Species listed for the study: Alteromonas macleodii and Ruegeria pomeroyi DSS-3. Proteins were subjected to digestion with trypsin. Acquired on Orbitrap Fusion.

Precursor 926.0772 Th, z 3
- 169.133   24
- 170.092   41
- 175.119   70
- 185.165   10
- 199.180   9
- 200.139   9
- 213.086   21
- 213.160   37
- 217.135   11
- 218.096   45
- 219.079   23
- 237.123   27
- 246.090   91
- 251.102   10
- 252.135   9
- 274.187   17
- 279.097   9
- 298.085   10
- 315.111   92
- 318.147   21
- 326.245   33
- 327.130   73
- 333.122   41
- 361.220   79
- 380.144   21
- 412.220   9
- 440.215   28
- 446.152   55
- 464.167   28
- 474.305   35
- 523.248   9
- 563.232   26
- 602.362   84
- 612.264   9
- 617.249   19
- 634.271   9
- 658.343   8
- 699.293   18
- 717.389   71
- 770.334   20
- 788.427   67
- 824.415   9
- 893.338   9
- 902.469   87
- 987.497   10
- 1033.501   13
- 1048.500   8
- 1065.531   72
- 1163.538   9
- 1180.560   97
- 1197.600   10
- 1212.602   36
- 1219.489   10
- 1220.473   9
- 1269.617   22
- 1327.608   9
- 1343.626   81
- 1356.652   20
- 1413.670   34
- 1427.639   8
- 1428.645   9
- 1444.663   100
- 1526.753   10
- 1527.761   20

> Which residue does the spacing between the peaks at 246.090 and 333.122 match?
Observed difference: 87.032. Matching residue: serine (S). Residue mass: 87.032.

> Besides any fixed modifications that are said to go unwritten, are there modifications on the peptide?
Nope.

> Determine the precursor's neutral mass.
The neutral mass is 2775.210 Da, from (m/z − 1.00728) × 3.

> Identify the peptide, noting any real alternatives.
NMSMVASGDPDNITYDYNADQISVR
P(correct): 0.99
Runners-up: none in contention

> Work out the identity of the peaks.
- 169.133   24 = ?
- 170.092   41 = ?
- 175.119   70 = y1
- 185.165   10 = ?
- 199.180   9 = ?
- 200.139   9 = ?
- 213.086   21 = internal DP
- 213.160   37 = ?
- 217.135   11 = ?
- 218.096   45 = a2
- 219.079   23 = internal MS
- 237.123   27 = ?
- 246.090   91 = b2
- 251.102   10 = internal YD-CO
- 252.135   9 = ?
- 274.187   17 = y2
- 279.097   9 = internal YD
- 298.085   10 = ?
- 315.111   92 = b3-H2O
- 318.147   21 = internal SMV
- 326.245   33 = ?
- 327.130   73 = internal PDN
- 333.122   41 = b3
- 361.220   79 = y3
- 380.144   21 = internal TYD
- 412.220   9 = ?
- 440.215   28 = internal PDNI
- 446.152   55 = b4-H2O
- 464.167   28 = b4
- 474.305   35 = y4
- 523.248   9 = ?
- 563.232   26 = b5
- 602.362   84 = y5
- 612.264   9 = ?
- 617.249   19 = b6-NH3
- 634.271   9 = b6
- 658.343   8 = ?
- 699.293   18 = ?
- 717.389   71 = y6
- 770.334   20 = ?
- 788.427   67 = y7
- 824.415   9 = ?
- 893.338   9 = ?
- 902.469   87 = y8
- 987.497   10 = ?
- 1033.501   13 = ?
- 1048.500   8 = y9-NH3
- 1065.531   72 = y9
- 1163.538   9 = y10-NH3
- 1180.560   97 = y10
- 1197.600   10 = ?
- 1212.602   36 = ?
- 1219.489   10 = ?
- 1220.473   9 = ?
- 1269.617   22 = ?
- 1327.608   9 = ?
- 1343.626   81 = y11
- 1356.652   20 = ?
- 1413.670   34 = ?
- 1427.639   8 = y12-NH3
- 1428.645   9 = y12-NH3 13C
- 1444.663   100 = y12
- 1526.753   10 = ?
- 1527.761   20 = ?